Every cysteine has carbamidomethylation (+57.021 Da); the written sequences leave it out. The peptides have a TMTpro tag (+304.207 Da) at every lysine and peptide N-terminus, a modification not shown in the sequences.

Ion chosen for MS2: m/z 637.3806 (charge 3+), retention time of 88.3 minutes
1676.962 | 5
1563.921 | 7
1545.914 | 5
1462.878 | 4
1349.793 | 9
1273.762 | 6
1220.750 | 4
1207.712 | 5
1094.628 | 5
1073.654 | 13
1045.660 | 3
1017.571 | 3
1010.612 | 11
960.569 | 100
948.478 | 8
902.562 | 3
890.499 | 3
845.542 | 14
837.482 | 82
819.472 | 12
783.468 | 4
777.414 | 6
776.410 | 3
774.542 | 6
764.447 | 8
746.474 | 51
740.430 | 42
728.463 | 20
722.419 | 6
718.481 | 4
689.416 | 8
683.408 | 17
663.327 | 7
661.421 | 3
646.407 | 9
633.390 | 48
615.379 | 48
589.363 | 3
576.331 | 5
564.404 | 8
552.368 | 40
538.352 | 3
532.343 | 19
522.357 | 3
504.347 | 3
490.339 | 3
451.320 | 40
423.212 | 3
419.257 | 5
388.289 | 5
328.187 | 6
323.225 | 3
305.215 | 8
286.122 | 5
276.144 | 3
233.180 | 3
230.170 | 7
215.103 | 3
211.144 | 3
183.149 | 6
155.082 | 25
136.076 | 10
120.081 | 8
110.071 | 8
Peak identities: 155.08 -> int(PG); 183.15 -> int(LP-CO); 211.14 -> int(LP); 215.10 -> int(VD); 286.12 -> int(PGM); 305.22 -> whole tag; 328.19 -> int(LVD); 419.26 -> b1; 451.32 -> y1; 504.35 -> a2; 532.34 -> b2; 552.37 -> y2; 615.38 -> b3-H2O; 633.39 -> b3; 683.41 -> y3; 718.48 -> a4; 722.42 -> y4-H2O; 728.46 -> b4-H2O; 740.43 -> y4; 746.47 -> b4; 819.47 -> y5-H2O; 837.48 -> y5; 845.54 -> b5; 960.57 -> b6; 1045.66 -> a7; 1073.65 -> b7
What it could be:
#1 NLTLVDLPGMTK	99%
Mods: only the fixed ones | Calculated monoisotopic mass: 1909.1204 Da | Precursor mass error: -0.2 ppm | Intensity explained: 75% | Measured neutral mass: 1909.120 Da | Cleavage: one end was not made by the enzyme | Residues the ladder does not order: none

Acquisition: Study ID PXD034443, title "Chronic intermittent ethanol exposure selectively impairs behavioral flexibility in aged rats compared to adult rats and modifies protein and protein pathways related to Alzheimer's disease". The sample originates from Rattus norvegicus. Recorded for this sample: material: hippocampus; time: young adult (8 weeks old at start); tmt mix: ethanol gavage and water gavage rats; fraction: 15. Digestion was done with trypsin. The measurements were made on Q Exactive HF.